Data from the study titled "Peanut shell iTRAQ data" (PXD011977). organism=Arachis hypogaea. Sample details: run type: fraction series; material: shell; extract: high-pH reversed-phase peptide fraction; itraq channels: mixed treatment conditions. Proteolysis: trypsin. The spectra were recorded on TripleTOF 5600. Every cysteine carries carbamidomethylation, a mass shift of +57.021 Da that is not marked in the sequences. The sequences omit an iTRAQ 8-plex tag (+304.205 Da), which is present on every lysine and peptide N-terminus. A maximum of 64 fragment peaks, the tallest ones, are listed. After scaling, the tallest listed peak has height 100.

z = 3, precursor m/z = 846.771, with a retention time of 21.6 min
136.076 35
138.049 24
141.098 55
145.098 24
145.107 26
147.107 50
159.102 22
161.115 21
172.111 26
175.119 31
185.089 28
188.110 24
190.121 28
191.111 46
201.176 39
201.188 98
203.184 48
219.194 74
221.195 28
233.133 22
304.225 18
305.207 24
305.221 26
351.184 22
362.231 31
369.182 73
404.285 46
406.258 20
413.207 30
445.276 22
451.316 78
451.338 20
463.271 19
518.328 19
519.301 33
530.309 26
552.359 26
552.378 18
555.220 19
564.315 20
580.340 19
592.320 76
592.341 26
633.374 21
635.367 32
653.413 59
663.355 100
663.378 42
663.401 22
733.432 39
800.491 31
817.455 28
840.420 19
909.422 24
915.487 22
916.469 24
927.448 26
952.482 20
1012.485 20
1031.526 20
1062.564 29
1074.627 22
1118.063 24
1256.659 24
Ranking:
1. VNNTTGYIDYDRLEEK: 90%
Elemental formula: C97[13C]14H176N28[15N]2O37; Theoretical neutral mass: 2537.3223 Da; Matched intensity: 14%; Bonds covered: 6 of 15; Precursor neutral mass: 2537.291 Da; Order not fixed by the main ion series: N3-T4, T5-D9, Y10-L13
Ions assigned: y1 (451.32), b1 (404.29), b4 (733.43), imm. Y (136.08), b5-NH3 (817.46), y7 (1256.66), b13^2 (915.49), b2 (518.33)